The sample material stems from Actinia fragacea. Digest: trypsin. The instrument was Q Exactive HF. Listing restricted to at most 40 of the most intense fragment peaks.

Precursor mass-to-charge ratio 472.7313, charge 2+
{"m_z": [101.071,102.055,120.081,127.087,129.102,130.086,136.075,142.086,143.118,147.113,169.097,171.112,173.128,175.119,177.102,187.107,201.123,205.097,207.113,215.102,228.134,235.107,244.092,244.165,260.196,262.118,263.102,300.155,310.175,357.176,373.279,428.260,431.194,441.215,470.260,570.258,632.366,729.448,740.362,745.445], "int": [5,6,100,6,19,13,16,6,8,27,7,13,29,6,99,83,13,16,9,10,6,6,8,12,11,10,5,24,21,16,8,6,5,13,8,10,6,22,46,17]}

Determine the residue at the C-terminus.
K (lysine).

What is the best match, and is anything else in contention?
  GFGLEMYK 99%

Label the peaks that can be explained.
[(102.055, "E immonium"), (120.081, "F immonium"), (129.102, "y1-H2O"), (130.086, "y1-NH3"), (136.075, "Y immonium"), (143.118, "internal GL-CO"), (147.113, "y1"), (171.112, "internal GL"), (177.102, "a2"), (205.097, "b2"), (262.118, "b3"), (300.155, "internal GLE"), (310.175, "y2"), (431.194, "internal GLEM"), (441.215, "y3"), (570.258, "y4"), (740.362, "y6")]

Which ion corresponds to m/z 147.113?
Ion y1 is the peak at m/z 147.113: the last residue (K), charge 1+.